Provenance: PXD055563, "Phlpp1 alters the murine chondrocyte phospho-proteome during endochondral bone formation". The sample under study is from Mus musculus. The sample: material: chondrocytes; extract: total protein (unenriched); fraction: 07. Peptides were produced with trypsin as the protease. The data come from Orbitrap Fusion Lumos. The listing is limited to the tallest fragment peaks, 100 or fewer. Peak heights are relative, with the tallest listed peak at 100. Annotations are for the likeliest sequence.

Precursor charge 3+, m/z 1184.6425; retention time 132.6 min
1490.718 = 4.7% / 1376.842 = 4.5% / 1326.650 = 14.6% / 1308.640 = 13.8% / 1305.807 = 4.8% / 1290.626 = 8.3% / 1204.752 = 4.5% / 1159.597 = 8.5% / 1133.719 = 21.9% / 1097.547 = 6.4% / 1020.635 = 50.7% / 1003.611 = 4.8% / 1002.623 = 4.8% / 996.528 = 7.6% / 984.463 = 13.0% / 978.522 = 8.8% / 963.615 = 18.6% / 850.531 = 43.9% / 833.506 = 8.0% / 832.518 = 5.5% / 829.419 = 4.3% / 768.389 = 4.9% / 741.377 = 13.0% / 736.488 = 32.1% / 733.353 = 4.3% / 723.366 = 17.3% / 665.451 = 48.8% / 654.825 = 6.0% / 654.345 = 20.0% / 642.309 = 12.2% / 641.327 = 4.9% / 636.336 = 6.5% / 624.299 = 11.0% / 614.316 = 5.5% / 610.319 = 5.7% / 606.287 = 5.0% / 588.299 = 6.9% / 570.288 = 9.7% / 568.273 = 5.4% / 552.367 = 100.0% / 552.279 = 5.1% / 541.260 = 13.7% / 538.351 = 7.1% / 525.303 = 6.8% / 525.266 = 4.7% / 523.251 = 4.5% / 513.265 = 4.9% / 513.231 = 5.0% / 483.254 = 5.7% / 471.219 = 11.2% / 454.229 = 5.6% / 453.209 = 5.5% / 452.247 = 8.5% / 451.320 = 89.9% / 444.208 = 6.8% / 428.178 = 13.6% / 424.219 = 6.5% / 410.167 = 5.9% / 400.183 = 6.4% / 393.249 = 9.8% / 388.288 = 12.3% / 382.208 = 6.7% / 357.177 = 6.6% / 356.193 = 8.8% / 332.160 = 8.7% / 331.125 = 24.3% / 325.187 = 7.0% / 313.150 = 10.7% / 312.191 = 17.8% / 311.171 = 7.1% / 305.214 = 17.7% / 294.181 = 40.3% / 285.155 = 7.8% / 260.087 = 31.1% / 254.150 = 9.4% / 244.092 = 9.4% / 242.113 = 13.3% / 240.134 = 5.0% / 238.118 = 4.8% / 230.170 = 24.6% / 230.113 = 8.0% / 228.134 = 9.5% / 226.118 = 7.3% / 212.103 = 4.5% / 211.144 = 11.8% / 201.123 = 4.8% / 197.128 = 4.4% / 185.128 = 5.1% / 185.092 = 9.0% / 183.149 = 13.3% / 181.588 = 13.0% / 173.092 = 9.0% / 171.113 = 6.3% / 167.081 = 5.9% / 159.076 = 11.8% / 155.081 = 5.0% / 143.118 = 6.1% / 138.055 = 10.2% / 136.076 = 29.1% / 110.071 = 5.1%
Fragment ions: 552.37 (y2) | 451.32 (y1) | 1020.64 (y7) | 665.45 (y3) | 850.53 (y5) | 294.18 (int(PLT-H2O)) | 736.49 (y4) | 260.09 (b3) | 136.08 (immonium Y) | 331.13 (b4) | 1133.72 (y8) | 654.35 (int(PLTVNE)) | 963.62 (y6) | 312.19 (int(PLT)) | 305.21 (tag ion) | 723.37 (b8-H2O) | 1326.65 (b14) | 1308.64 (b14-H2O) | 541.26 (b6) | 428.18 (b5) | 183.15 (int(PL-CO)) | 741.38 (b8) | 984.46 (b10) | 642.31 (b7) | 159.08 (int(GT)) | 211.14 (int(PL)) | 624.30 (b7-H2O) | 228.13 (int(LN)) | 244.09 (int(NE)) | 173.09 (int(TA)) | 356.19 (int(GLNA)) | 230.11 (int(GTA)) | 833.51 (y5-NH3) | 285.16 (int(GLN)) | 444.21 (int(TVNE)) | 525.30 (int(PLTVN)) | 357.18 (int(NEL)) | 1097.55 (b11) | 400.18 (a5) | 171.11 (int(LG)) | 143.12 (int(LG-CO)) | 410.17 (b5-H2O) | 614.32 (a7) | 832.52 (y5-H2O) | 185.13 (int(AL)) | 155.08 (int(TA-H2O)) | 513.27 (a6) | 1305.81 (y10) | 201.12 (int(TV)) | 1003.61 (y7-NH3) | 1002.62 (y7-H2O) | 523.25 (b6-H2O) | 212.10 (int(GTA-H2O)) | 1376.84 (y11) | 1204.75 (y9)
Peptide call: SGDAPLTVNELGTAYVSATTGAVATALGLNALTK(tmtpro)
Confidence: 0.99
Formula: C149[13C]7H260N38[15N]2O53; Precursor mass error: +0.0 ppm; Intensity explained: 73%; Bonds covered: 20 of 33; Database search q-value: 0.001; Measured neutral mass: 3550.906 Da